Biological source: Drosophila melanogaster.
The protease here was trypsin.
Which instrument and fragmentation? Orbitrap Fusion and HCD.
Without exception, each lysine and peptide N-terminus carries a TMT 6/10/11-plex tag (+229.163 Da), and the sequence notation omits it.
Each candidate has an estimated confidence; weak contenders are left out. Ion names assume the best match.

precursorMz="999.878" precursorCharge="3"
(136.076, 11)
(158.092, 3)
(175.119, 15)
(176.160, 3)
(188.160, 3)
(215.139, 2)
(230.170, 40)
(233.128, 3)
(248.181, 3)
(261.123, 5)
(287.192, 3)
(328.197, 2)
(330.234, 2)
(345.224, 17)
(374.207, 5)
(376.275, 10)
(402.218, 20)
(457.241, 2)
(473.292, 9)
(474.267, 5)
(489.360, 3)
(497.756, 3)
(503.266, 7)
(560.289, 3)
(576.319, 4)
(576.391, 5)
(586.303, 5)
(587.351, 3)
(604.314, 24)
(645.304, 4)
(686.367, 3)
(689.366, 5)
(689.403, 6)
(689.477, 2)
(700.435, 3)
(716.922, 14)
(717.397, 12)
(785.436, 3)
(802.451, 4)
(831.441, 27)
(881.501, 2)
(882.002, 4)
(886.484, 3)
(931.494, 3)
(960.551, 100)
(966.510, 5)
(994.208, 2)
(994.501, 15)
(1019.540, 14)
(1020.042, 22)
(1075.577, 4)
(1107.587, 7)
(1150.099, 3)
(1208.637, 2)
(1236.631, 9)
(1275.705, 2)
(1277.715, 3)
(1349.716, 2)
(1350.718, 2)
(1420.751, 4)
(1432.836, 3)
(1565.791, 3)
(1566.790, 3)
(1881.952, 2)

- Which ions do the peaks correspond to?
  [(175.119, "y1"), (345.224, "y3"), (474.267, "y4"), (587.351, "y5"), (700.435, "y6"), (960.551, "y8"), (1075.577, "y9"), (1432.836, "y10"), (716.922, "y10^2+"), (881.501, "y13^2+"), (287.192, "b1"), (402.218, "b2"), (503.266, "b3"), (604.314, "b4"), (717.397, "b5"), (831.441, "b6"), (994.501, "b7"), (1107.587, "b8"), (1236.631, "b9"), (1349.716, "b10"), (1565.791, "b12"), (1019.540, "b14^2+"), (158.092, "y1-NH3"), (328.197, "y3-NH3"), (457.241, "y4-NH3"), (586.303, "b4-H2O"), (576.319, "a4"), (689.403, "a5"), (966.510, "a7"), (1208.637, "a9"), (994.208, "parent-NH3^3+"), (215.139, "internal-TI"), (233.128, "internal-PY-CO"), (261.123, "internal-PY"), (374.207, "internal-PYL"), (473.292, "internal-DK"), (689.366, "internal-TDKD"), (136.076, "immonium Y"), (230.170, "whole tag"), (882.002, "y13^2+ isotope"), (1020.042, "b14^2+ isotope"), (1350.718, "b10 isotope"), (1566.790, "b12 isotope")]

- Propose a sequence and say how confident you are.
  #1 GDTTINYLEITDKDPYLIEGLR: 99%

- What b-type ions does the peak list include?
  b1, b2, b3, b4, b5, b6, b7, b8, b9, b10, b12 and b14.

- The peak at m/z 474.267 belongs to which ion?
  m/z: 474.267 | Ion: y4 | Description: the last 4 residues (EGLR), charge 1+

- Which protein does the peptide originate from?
  Coronin (pod1, D6W4T8), residues 285 to 306 (shared; other genes: 1).

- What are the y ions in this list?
  y1, y3, y4, y5, y6, y8, y9, y10 and y13.